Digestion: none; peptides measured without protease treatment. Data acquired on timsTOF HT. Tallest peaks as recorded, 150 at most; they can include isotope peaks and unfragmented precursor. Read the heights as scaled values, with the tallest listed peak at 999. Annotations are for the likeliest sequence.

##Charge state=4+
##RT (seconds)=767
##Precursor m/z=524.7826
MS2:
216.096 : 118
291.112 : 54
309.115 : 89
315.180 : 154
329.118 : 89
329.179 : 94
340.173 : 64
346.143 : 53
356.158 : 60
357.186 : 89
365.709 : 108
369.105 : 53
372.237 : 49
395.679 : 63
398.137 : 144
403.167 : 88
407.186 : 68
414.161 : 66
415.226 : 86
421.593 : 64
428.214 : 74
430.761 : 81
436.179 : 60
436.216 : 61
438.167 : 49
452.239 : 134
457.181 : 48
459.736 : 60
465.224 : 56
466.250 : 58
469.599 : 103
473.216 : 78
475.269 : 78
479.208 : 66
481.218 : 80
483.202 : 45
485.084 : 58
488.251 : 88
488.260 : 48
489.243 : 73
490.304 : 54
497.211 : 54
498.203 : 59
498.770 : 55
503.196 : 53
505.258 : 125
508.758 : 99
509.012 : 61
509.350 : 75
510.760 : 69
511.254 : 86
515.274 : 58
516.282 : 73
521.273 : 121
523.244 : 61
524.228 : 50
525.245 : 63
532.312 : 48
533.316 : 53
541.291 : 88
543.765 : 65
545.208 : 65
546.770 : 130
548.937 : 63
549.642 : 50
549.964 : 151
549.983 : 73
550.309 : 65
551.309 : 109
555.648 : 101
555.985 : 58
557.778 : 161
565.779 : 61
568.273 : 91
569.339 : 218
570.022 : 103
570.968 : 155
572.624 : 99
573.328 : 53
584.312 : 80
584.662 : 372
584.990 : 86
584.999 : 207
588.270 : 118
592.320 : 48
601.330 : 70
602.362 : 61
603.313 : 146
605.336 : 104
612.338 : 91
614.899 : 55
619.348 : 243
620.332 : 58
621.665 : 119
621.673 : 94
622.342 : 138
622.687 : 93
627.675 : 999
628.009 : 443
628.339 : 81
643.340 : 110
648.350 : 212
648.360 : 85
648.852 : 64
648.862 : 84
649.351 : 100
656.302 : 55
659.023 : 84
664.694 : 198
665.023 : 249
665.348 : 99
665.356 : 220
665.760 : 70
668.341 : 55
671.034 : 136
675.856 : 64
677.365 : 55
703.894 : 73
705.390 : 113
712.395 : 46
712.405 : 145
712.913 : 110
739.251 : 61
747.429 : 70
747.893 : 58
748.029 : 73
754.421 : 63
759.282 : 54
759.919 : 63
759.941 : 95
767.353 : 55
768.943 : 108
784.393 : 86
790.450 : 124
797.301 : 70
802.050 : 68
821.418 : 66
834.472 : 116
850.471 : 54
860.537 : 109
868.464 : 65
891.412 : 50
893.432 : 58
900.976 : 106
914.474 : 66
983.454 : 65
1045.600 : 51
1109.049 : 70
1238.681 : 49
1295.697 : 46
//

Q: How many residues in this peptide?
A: 19 residues.

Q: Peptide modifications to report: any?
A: No, there is none to report.

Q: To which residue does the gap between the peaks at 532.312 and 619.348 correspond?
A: Gap 87.036: serine (S), residue mass 87.032.

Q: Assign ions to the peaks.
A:
y17^3	627.675
y17^3 13C	628.009
y16^3	584.662
y6	619.348
y12^2	648.350
y16^3 13C	584.999
y13^2	712.405
b2	216.096
y13^2 13C	712.913
y8	860.537
y7-17^2	365.709
y14^2	768.943
y15^3	555.648
y12^2 13C2	649.351
y14-18^2	759.941
b7-17	784.393
y8^2	430.761
y17^3 13C2	628.339
y13^3	475.269
y13-17^2	703.894
y6-18	601.330
y7	747.429
b4-18	414.161
y12^2 13C	648.852
b8-17^2	436.216
y5-17	515.274
y15^3 13C	555.985
b6-17	656.302
y10	1045.600
y5	532.312
y12	1295.697

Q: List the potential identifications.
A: SQESQIKSYGQLKSSGQLK
Assignment confidence: confident, 99%

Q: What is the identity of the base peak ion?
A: What appears at m/z 627.675 is y17^3, namely the last 17 residues (ESQIKSYGQLKSSGQLK), charge 3+.

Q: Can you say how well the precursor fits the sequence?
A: The error is +4.9 ppm, given a calculated m/z of 524.7800.